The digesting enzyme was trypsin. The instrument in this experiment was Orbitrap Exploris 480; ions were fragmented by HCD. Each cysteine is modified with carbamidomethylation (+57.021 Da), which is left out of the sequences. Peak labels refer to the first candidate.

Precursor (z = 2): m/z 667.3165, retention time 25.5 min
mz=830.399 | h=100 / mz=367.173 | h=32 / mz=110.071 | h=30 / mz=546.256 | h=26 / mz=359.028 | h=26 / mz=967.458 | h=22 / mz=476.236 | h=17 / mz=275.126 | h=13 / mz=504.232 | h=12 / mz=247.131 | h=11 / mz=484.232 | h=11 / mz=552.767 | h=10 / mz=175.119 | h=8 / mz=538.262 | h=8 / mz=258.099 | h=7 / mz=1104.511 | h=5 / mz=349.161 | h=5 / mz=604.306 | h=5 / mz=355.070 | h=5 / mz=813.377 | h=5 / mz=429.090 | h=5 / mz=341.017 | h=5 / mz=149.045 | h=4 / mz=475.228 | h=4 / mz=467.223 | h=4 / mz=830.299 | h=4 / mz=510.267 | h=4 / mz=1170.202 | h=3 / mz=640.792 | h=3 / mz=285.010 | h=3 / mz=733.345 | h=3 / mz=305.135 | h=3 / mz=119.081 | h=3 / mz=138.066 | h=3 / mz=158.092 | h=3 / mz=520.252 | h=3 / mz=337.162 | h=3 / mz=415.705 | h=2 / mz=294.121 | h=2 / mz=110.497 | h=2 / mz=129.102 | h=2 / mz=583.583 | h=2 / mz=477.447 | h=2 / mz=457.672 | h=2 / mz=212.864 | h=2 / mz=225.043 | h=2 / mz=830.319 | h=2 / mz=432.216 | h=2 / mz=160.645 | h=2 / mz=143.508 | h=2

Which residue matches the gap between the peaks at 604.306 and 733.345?
Between the peaks lies a gap of 129.039, matching glutamate (E), for which the residue mass is 129.043.

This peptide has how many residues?
Length: 11 residues.

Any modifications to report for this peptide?
None to report.

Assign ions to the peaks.
ion	m/z
y1	175.119
y3	432.216
y5	604.306
y6	733.345
y7	830.399
y7^2	415.705
y8	967.458
y8^2	484.232
y9	1104.511
y9^2	552.767
b3	367.173
b4	504.232
y1-NH3	158.092
y7-NH3	813.377
y8-H2O^2	475.228
b3-H2O	349.161
a4	476.236
int. HH-CO	247.131
int. HH	275.126
immonium H	110.071

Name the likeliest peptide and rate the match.
TQHHPEATQER
Confidence in the match: near certain
Next best: none

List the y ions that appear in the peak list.
y1, y3, y5, y6, y7, y8 and y9.